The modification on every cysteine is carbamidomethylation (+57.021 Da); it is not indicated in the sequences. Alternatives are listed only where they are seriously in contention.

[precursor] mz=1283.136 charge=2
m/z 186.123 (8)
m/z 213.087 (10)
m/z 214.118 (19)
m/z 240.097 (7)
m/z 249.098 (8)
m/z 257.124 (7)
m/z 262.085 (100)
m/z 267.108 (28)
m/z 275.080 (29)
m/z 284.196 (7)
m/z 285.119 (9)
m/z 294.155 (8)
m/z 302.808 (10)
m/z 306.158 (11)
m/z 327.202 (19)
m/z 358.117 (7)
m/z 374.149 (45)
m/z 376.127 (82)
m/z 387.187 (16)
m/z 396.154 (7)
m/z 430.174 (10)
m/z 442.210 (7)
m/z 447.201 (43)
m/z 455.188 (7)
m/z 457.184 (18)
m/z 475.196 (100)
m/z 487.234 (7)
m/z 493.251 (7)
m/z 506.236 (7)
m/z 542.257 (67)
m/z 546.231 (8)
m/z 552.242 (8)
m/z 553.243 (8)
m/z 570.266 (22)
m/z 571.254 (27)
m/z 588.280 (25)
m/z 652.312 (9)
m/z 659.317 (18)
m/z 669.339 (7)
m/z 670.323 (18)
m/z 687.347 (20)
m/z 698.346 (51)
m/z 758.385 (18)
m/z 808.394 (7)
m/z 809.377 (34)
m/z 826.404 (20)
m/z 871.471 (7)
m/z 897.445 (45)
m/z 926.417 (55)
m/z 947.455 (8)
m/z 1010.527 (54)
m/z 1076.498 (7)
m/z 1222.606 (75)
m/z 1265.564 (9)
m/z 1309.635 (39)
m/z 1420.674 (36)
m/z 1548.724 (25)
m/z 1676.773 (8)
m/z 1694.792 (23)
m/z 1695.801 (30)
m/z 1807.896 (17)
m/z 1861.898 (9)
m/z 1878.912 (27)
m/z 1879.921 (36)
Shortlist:
* TCNVLVAIEQQSPDIAQGVHEEK (prob. 99%)
Explained intensity: 87%
Bond coverage: 14 of 22
Protein match: S-adenosylmethionine synthase 1 (SAM1, P10659)
Species: Saccharomyces cerevisiae
Observed mass: 2564.257 Da
Order not fixed by the main ion series: T1-C2, E9-Q11, P13-D14, G18-V19, H20-K23
Peak identities: 542.257 (y4+), 698.346 (y6+), 826.404 (y7+), 897.445 (y8+), 1010.527 (y9+), 1222.606 (y11+), 1309.635 (y12+), 1694.792 (y15+), 1807.896 (y16+), 1878.912 (y17+), 262.085 (b2+), 376.127 (b3+), 475.196 (b4+), 588.280 (b5+), 687.347 (b6+), 758.385 (b7+), 871.471 (b8+), 387.187 (y3-H2O+), 808.394 (y7-H2O+), 809.377 (y7-NH3+), 1420.674 (y13-NH3+), 1548.724 (y14-NH3+), 1676.773 (y15-H2O+), 1861.898 (y17-NH3+), 358.117 (b3-H2O+), 457.184 (b4-H2O+), 570.266 (b5-H2O+), 571.254 (b5-NH3+), 669.339 (b6-H2O+), 670.323 (b6-NH3+), 447.201 (a4+), 186.123 (int. NV-CO), 213.087 (int. PD), 214.118 (int. NV), 249.098 (int. HE-H2O), 257.124 (int. QQ), 267.108 (int. HE), 275.080 (int. CN), 284.196 (int. LVA), 294.155 (int. GVH), 327.202 (int. NVL), 374.149 (int. CNV), 396.154 (int. HEE), 487.234 (int. CNVL), 1695.801 (y15+ isotope), 1879.921 (y17+ isotope)

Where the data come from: The sample was taken from Saccharomyces cerevisiae. Enzyme: trypsin. Acquisition was done on Q Exactive HF.